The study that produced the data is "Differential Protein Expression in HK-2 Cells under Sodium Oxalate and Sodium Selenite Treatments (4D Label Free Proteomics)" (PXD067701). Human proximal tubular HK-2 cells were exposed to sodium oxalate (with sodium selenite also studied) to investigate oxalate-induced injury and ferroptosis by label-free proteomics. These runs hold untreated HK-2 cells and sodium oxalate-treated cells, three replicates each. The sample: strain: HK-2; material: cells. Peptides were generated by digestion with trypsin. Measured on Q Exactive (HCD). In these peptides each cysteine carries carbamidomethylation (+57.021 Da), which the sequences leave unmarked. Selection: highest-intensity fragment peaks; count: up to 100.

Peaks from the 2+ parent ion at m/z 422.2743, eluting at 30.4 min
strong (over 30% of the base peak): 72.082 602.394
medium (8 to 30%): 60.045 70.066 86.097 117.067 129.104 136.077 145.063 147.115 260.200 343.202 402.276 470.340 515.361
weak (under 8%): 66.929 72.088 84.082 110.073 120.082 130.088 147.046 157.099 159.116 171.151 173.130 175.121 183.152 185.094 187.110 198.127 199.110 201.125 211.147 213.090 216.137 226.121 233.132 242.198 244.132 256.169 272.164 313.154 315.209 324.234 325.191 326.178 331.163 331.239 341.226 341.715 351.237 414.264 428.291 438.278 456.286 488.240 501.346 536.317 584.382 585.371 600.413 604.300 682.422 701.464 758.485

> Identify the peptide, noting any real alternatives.
GSVVLQLK [0.98]

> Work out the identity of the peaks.
60.045,immonium S
72.082,immonium V
84.082,immonium K-NH3
86.097,immonium L/I
117.067,a2
129.104,y1-H2O
130.088,y1-NH3
145.063,b2
147.115,y1
159.116,int. SV-CO
187.110,int. SV
216.137,a3
226.121,b3-H2O
244.132,b3
260.200,y2
315.209,a4
325.191,b4-H2O
343.202,b4
428.291,a5
438.278,b5-H2O
456.286,b5
501.346,y4
600.413,y5